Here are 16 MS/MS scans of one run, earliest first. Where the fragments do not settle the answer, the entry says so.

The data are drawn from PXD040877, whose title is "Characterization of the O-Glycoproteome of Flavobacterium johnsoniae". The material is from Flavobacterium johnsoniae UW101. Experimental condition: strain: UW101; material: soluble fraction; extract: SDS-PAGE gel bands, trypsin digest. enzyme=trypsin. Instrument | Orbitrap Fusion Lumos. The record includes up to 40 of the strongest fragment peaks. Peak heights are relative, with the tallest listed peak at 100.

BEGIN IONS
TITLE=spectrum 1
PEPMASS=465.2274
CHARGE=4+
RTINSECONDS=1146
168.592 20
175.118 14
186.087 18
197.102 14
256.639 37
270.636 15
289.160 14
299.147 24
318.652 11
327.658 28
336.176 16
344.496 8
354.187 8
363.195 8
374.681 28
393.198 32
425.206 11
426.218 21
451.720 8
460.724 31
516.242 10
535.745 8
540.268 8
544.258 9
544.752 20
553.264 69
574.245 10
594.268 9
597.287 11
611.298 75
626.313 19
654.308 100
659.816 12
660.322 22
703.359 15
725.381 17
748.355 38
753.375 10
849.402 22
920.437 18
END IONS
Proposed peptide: (+42.01)-RHGFGGVGQATHGQHNR
How sure: fairly confident, 90%
Formula: C77H116N32O23 | Calculated mass: 1856.8891 Da | Intensity explained: 87% | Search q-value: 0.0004 | Precursor neutral mass: 1856.880 Da
Fragment ions: 168.592 b2(2+) | 175.118 y1 | 186.087 int. GQ | 197.102 b3(2+) | 270.636 b4(2+) | 289.160 y2 | 299.147 b5(2+) | 318.652 b6-18(2+) | 327.658 b6(2+) | 336.176 b2 | 374.681 y6(2+) | 393.198 b3 | 425.206 y7(2+) | 426.218 y3 | 451.720 y8-18(2+) | 460.724 y8(2+) | 516.242 y9-17(2+) | 540.268 b4 | 544.258 y10-18(2+) | 544.752 y10-17(2+) | 553.264 y10(2+) | 594.268 y5-17 | 597.287 b5 | 611.298 y5 | 626.313 a6 | 654.308 b6 | 659.816 y13(2+) | 725.381 a7 | 748.355 y6 | 753.375 b7 | 849.402 y7 | 920.437 y8

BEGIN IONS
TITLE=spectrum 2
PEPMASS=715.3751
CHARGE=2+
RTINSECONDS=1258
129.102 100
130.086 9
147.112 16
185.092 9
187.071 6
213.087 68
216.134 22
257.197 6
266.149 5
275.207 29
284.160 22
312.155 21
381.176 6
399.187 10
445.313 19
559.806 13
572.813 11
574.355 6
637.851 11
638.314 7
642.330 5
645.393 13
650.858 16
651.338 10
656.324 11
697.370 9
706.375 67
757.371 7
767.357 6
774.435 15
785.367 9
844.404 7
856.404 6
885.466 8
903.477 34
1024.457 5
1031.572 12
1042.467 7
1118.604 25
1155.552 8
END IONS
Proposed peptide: (+26.02)-EGVSKEEAEGLKK
How sure: fairly confident, 90%
Calculated mass: 1428.7460 Da | Intensity explained: 91% | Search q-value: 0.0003 | Precursor neutral mass: 1428.736 Da
Fragment ions: 129.102 y1-18 | 130.086 y1-17 | 147.112 y1 | 185.092 a2 | 187.071 int. EG | 213.087 b2 | 216.134 int. SK | 257.197 y2-18 | 275.207 y2 | 284.160 a3 | 312.155 b3 | 381.176 b4-18 | 399.187 b4 | 445.313 y4 | 559.806 y10(2+) | 574.355 y5 | 637.851 y12(2+) | 638.314 b6-18 | 642.330 b12(2+) | 645.393 y6 | 656.324 b6 | 706.375 precursor-18(2+) | 757.371 a7 | 767.357 b7-18 | 774.435 y7 | 785.367 b7 | 856.404 b8 | 885.466 y8-18 | 903.477 y8 | 1024.457 b10-18 | 1031.572 y9 | 1042.467 b10 | 1118.604 y10 | 1155.552 b11

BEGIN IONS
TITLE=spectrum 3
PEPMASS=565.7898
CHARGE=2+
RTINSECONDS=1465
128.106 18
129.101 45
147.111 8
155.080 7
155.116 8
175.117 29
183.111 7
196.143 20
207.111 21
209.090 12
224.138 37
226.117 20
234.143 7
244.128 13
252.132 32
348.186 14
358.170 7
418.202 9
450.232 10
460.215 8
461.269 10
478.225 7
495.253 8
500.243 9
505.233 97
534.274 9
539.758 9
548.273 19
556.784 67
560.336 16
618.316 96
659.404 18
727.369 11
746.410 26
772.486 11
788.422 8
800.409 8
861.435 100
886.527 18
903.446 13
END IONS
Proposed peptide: (+42.01)-INDKLSQDR
How sure: fairly confident, 90%
Formula: C46H79N15O18 | Calculated mass: 1129.5728 Da | Intensity explained: 58% | Precursor neutral mass: 1129.565 Da
Fragment ions: 128.106 a1 | 175.117 y1 | 244.128 int. DK | 252.132 b2-18 | 348.186 b6-18(2+) | 358.170 int. NDK | 418.202 y3 | 495.253 b4-18 | 505.233 y4 | 556.784 precursor-18(2+) | 618.316 y5 | 746.410 y6 | 861.435 y7

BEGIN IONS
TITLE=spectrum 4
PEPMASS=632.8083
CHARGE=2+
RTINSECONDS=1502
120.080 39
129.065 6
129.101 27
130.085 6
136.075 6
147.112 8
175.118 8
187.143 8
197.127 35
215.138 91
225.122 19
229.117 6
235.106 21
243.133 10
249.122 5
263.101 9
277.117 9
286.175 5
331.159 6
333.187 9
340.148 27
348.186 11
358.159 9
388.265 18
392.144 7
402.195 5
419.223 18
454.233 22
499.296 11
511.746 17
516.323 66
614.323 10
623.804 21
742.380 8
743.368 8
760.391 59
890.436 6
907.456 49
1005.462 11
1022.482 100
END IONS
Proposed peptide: EIDFEDQGR(+28.03)K
How sure: fairly confident, 90%
Formula: C54H85N15O20 | Calculated mass: 1263.6095 Da | Intensity explained: 86% | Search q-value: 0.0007 | Precursor neutral mass: 1263.602 Da
Fragment ions: 120.080 imm. F | 129.101 y1-18 | 130.085 y1-17 | 147.112 y1 | 215.138 a2 | 225.122 b2-18 | 229.117 int. ID | 235.106 int. DF-28 | 243.133 b2 | 249.122 int. FE-28 | 263.101 int. DF | 277.117 int. FE | 340.148 b3-18 | 358.159 b3 | 388.265 y3 | 392.144 int. DFE | 454.233 y7(2+) | 499.296 y4-17 | 511.746 y8(2+) | 516.323 y4 | 614.323 y5-17 | 623.804 precursor-18(2+) | 742.380 y6-18 | 743.368 y6-17 | 760.391 y6 | 890.436 y7-17 | 907.456 y7 | 1005.462 y8-17 | 1022.482 y8

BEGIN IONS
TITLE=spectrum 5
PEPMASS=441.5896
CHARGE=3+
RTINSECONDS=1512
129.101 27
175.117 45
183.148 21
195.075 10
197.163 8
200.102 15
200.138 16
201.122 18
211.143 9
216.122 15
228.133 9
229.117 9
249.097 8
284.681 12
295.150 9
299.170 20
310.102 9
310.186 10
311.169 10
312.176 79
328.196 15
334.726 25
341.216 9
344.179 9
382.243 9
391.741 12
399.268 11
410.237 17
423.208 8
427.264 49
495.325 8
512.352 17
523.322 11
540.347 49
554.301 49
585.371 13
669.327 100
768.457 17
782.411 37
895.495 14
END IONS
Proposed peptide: KAQVLIDIEHR via the M+1 peak
How sure: confident, 99%
Formula: C58H100N18O17 | Calculated mass: 1320.7514 Da | Intensity explained: 77% | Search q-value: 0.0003 | Precursor neutral mass: 1321.747 Da (M+1 peak)
Fragment ions: 175.117 y1 | 200.102 int. AQ | 200.138 b2 | 201.122 int. ID-28 | 228.133 int. QV | 229.117 int. ID | 295.150 y2-17 | 299.170 int. AQV | 310.186 b3-18 | 311.169 b3-17 | 312.176 y2 | 328.196 b3 | 341.216 int. QVL | 399.268 a4 | 410.237 b4-17 | 423.208 y3-18 | 427.264 b4 | 512.352 a5 | 523.322 b5-17 | 540.347 b5 | 554.301 y4 | 669.327 y5 | 768.457 b7 | 782.411 y6 | 895.495 y7

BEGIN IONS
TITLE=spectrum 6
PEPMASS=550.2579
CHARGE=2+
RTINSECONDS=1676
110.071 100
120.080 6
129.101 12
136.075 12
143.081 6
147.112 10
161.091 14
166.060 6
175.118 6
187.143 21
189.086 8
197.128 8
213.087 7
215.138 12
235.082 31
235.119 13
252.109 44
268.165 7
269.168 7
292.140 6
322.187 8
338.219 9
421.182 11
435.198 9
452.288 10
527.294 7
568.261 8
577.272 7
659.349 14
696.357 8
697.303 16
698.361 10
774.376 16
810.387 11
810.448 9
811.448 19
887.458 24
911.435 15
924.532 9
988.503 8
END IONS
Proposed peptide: TSTLEDYE(+14.02)K
How sure: leaning, 80%
Lower-ranked matches: TSTLED(+14.02)YEK - doubtful, 5%; something else - doubtful, 15%
Precursor neutral mass: 1098.501 Da
Fragment ions for the leading candidate: 129.101 y1-18 | 136.075 imm. Y | 147.112 y1 | 161.091 a2 | 189.086 b2 | 568.261 y4 | 697.303 y5 | 810.387 y6 | 911.435 y7

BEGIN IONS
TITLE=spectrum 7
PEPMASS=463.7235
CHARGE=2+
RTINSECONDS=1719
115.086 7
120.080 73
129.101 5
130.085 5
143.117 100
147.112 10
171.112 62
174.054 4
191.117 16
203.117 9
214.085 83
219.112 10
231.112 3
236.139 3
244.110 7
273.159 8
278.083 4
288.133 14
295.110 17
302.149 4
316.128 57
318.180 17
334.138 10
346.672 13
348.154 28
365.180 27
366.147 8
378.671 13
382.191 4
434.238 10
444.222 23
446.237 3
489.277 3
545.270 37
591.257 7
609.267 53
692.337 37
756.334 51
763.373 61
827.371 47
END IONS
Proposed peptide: VAFM(+15.99)PW(+31.99)K
How sure: fairly confident, 90%
Formula: C44H63N9O11S | Calculated mass: 925.4368 Da | Intensity explained: 83% | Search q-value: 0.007 | Precursor neutral mass: 925.432 Da
Fragment ions: 120.080 imm. F | 129.101 y1-18 | 130.085 y1-17 | 143.117 a2 | 147.112 y1 | 171.112 b2 | 191.117 int. AF-28 | 219.112 int. AF | 288.133 int. PW(+31.99)-28 | 295.110 int. FM(+15.99) | 316.128 int. PW(+31.99) | 318.180 b3 | 346.672 y5-64(2+) | 348.154 y2-17 | 365.180 y2 | 366.147 int. AFM(+15.99) | 378.671 y5(2+) | 444.222 y3-18 | 545.270 y4-64 | 591.257 y4-18 | 609.267 y4 | 692.337 y5-64 | 756.334 y5 | 763.373 y6-64 | 827.371 y6

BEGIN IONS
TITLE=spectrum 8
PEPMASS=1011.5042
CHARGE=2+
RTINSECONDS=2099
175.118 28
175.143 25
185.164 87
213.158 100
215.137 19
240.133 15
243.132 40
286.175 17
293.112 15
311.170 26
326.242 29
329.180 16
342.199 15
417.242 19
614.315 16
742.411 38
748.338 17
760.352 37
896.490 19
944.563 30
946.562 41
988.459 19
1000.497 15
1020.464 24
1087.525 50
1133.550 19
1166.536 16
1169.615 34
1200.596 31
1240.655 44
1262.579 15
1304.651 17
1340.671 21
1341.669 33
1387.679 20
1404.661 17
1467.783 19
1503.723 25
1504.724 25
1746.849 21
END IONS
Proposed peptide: IVLEYGM(+15.99)LSEEKFYEK(+28.03)
How sure: fairly confident, 90%
Formula: C94H144N18O29S | Calculated mass: 2021.0067 Da | Intensity explained: 58% | Precursor neutral mass: 2020.994 Da
Fragment ions: 175.143 y1 | 185.164 a2 | 213.158 b2 | 215.137 int. LE-28 | 243.132 int. LE | 286.175 y2-18 | 293.112 int. EY | 326.242 b3 | 342.199 int. VLE | 614.315 y4 | 742.411 y5 | 1000.497 y7 | 1087.525 y8 | 1133.550 b10-18 | 1200.596 y9 | 1262.579 b11-18 | 1340.671 y11-64 | 1341.669 y11-64 isotope | 1404.661 y11 | 1503.723 y12-64 | 1504.724 y12-64 isotope

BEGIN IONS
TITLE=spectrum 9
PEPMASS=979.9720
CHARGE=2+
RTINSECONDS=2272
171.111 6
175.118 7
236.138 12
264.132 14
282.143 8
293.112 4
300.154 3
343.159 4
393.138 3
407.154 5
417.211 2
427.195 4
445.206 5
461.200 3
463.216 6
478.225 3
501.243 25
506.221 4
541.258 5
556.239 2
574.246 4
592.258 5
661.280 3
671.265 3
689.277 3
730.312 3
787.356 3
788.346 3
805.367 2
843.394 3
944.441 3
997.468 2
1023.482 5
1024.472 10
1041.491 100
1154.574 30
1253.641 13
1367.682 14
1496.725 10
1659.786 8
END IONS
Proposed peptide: (+42.01)-EKYENVIPTINDYYR
How sure: fairly confident, 85%
Lower-ranked matches: something else - doubtful, 15%
Formula: C89H131N21O29 | Calculated mass: 1957.9422 Da | Intensity explained: 85% | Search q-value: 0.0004 | Precursor neutral mass: 1957.929 Da
Fragment ions: 175.118 y1 | 282.143 b2-18 | 293.112 int. YE | 300.154 b2 | 343.159 int. ENV | 393.138 int. NDY | 407.154 int. YEN | 445.206 b3-18 | 463.216 b3 | 501.243 y3 | 506.221 int. YENV | 541.258 int. PTIND | 574.246 b4-18 | 592.258 b4 | 689.277 b5-17 | 730.312 y5 | 787.356 b6-18 | 788.346 b6-17 | 805.367 b6 | 843.394 y6 | 944.441 y7 | 1023.482 y8-18 | 1024.472 y8-17 | 1041.491 y8 | 1154.574 y9 | 1253.641 y10 | 1367.682 y11 | 1496.725 y12 | 1659.786 y13

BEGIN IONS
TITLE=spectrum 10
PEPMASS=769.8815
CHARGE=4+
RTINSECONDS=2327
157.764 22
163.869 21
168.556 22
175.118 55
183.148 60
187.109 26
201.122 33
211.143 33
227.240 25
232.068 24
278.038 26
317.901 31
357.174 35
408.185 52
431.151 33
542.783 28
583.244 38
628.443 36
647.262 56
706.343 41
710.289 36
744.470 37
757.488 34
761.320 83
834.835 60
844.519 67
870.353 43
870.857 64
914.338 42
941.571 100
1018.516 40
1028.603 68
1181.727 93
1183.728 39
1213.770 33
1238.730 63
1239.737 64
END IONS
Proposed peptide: GAWHEW(+31.99)DIHEIDM(+15.99)AVPLSPSEVLLKR
How sure: doubtful, 20%
Lower-ranked matches: GAW(+31.99)HEWDIHEIDM(+15.99)AVPLSPSEVLLKR - doubtful, 20%; something else - tentative, 60%
Precursor neutral mass: 3075.497 Da
Fragment ions for the leading candidate: 175.118 y1 | 183.148 int. PL-28 | 201.122 int. LS | 211.143 int. PL | 628.443 y5 | 647.262 b10(2+) | 757.488 y6 | 761.320 b12(2+) | 834.835 b13(2+) | 844.519 y7 | 870.353 b14(2+) | 870.857 b14(2+) isotope | 914.338 b7 | 941.571 y8 | 1028.603 y9 | 1238.730 y11 | 1239.737 y11 isotope

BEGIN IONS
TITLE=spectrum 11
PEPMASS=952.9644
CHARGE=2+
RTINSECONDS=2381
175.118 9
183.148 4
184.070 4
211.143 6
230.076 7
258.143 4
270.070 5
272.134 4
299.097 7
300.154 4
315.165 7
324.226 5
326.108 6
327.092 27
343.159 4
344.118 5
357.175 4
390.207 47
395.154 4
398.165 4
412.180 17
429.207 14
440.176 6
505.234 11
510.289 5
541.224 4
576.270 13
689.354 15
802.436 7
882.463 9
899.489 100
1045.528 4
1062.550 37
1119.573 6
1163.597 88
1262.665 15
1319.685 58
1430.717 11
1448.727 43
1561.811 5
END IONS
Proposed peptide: NN(+0.98)GGIEGVTYPILADTNR
How sure: confident, 98%
Formula: C81H129N23O30 | Calculated mass: 1903.9276 Da | Intensity explained: 89% | Precursor neutral mass: 1903.914 Da
Fragment ions: 175.118 y1 | 183.148 int. PI-28 | 211.143 int. PI | 230.076 b2 | 258.143 int. GVT | 270.070 b3-17 | 272.134 y2-17 | 300.154 int. GIE | 324.226 int. PIL | 326.108 b4-18 | 327.092 b4-17 | 343.159 int. N(+0.98)GGI | 344.118 b4 | 357.175 int. GGIE | 390.207 y3 | 440.176 b5-17 | 505.234 y4 | 510.289 int. PILAD | 576.270 y5 | 689.354 y6 | 802.436 y7 | 882.463 y8-17 | 899.489 y8 | 1045.528 y9-17 | 1062.550 y9 | 1163.597 y10 | 1262.665 y11 | 1319.685 y12 | 1430.717 y13-18 | 1448.727 y13 | 1561.811 y14

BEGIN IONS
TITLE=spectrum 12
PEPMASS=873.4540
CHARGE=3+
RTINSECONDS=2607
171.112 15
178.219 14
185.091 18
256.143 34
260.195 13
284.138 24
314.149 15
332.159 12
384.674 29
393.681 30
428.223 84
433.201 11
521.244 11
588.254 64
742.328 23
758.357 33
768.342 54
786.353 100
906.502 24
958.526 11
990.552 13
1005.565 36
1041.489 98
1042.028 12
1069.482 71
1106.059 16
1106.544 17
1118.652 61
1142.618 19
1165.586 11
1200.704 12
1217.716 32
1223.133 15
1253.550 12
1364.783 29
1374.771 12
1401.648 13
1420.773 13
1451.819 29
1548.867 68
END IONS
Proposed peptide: RVGDC(+57.02)PTPWPSFVIVVRDEFLK via the M+1 peak
How sure: confident, 99%
Formula: C121H185N31O32S | Calculated mass: 2616.3523 Da | Intensity explained: 83% | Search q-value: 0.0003 | Precursor neutral mass: 2617.340 Da (M+1 peak)
Fragment ions: 185.091 int. PS | 256.143 int. PW-28 | 260.195 y2 | 284.138 int. PW | 314.149 int. PSF-18 | 332.159 int. PSF | 384.674 b7-18(2+) | 393.681 b7(2+) | 428.223 b4 | 433.201 b8-18(2+) | 588.254 b5 | 758.357 a7 | 768.342 b7-18 | 786.353 b7 | 906.502 y7 | 958.526 y16-17(2+) | 1005.565 y8 | 1041.489 a9 | 1069.482 b9 | 1106.059 b19(2+) | 1118.652 y9 | 1200.704 y10-17 | 1217.716 y10 | 1364.783 y11 | 1451.819 y12 | 1548.867 y13

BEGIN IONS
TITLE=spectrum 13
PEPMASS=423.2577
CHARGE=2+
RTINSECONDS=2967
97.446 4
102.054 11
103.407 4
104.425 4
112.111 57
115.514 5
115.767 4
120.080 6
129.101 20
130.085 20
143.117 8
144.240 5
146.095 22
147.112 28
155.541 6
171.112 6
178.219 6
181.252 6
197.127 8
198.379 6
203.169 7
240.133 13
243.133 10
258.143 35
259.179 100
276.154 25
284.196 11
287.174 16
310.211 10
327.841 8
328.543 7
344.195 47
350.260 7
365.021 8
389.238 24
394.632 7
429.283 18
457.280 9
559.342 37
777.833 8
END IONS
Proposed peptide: (+26.02)-FLGIIEK
How sure: fairly confident, 85%
Lower-ranked matches: something else - doubtful, 15%
Calculated mass: 844.5058 Da | Intensity explained: 70% | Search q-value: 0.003 | Precursor neutral mass: 844.501 Da
Fragment ions: 102.054 imm. E | 120.080 imm. F | 129.101 y1-18 | 130.085 y1-17 | 143.117 int. LG-28 | 146.095 a1 | 147.112 y1 | 171.112 int. LG | 243.133 int. IE | 258.143 y2-18 | 259.179 a2 | 276.154 y2 | 284.196 int. LGI | 287.174 b2 | 344.195 b3 | 389.238 y3 | 429.283 a4 | 457.280 b4 | 559.342 y5

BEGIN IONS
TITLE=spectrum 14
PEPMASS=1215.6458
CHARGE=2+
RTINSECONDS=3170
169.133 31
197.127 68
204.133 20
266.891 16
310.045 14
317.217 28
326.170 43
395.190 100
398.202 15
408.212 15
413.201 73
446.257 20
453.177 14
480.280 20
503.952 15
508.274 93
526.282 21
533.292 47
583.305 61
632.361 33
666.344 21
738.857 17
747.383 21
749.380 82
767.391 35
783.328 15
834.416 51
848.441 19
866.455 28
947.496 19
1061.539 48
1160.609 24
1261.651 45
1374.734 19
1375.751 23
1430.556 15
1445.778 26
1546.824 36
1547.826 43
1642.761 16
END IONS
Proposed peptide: (+26.02)-VAESLGTTVTALTVNISDVSELGK
How sure: fairly confident, 90%
Calculated mass: 2429.2901 Da | Intensity explained: 78% | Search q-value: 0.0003 | Precursor neutral mass: 2429.277 Da
Fragment ions: 169.133 a2 | 197.127 b2 | 204.133 y2 | 317.217 y3 | 326.170 b3 | 395.190 b4-18 | 413.201 b4 | 446.257 y4 | 508.274 b5-18 | 526.282 b5 | 533.292 y5 | 583.305 b6 | 632.361 y6 | 666.344 b7-18 | 747.383 y7 | 767.391 b8-18 | 834.416 y8 | 866.455 b9-18 | 947.496 y9 | 1061.539 y10 | 1160.609 y11 | 1261.651 y12 | 1374.734 y13 | 1445.778 y14 | 1546.824 y15 | 1547.826 y15 isotope

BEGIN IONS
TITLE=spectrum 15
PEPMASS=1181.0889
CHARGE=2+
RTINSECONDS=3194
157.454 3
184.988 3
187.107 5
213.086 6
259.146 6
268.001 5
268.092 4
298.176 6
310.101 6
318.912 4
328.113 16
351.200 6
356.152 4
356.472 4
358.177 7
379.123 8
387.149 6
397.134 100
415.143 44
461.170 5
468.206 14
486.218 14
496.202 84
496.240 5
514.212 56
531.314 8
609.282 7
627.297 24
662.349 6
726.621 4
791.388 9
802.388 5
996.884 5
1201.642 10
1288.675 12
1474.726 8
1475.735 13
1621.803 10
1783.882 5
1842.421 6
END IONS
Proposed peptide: (+26.02)-EGDSVIIFGESPTVIEMAEALK
How sure: fairly confident, 90%
Calculated mass: 2360.1821 Da | Intensity explained: 82% | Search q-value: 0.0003 | Precursor neutral mass: 2360.163 Da
Fragment ions: 187.107 int. SV | 213.086 b2 | 298.176 int. PTV | 310.101 b3-18 | 328.113 b3 | 387.149 a4 | 397.134 b4-18 | 415.143 b4 | 461.170 int. EMAE | 486.218 a5 | 496.202 b5-18 | 514.212 b5 | 531.314 y5 | 609.282 b6-18 | 627.297 b6 | 662.349 y6 | 791.388 y7 | 1201.642 y11 | 1288.675 y12 | 1474.726 y14 | 1475.735 y14 isotope | 1621.803 y15

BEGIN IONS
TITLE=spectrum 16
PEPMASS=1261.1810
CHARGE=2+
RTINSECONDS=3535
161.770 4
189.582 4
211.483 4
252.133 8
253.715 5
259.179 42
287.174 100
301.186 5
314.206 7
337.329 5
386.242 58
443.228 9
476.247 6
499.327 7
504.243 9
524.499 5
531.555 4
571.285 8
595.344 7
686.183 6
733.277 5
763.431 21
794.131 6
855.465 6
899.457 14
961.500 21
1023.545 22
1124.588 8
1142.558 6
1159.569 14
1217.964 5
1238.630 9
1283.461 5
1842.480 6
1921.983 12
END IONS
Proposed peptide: (+26.02)-LFVITPPFTQLNTPYPATAYIK
How sure: tentative, 40%
Lower-ranked matches: something else - tentative, 60%
Precursor neutral mass: 2520.347 Da
Fragment ions: 259.179 a2 | 287.174 b2 | 314.206 int. VIT | 386.242 b3 | 443.228 int. TPPF | 499.327 b4 | 504.243 int. PATAY | 571.285 int. PPFTQ | 595.344 y5 | 763.431 y7 | 961.500 y17(2+) | 1023.545 y9 | 1124.588 y10 | 1238.630 y11 | 1921.983 y17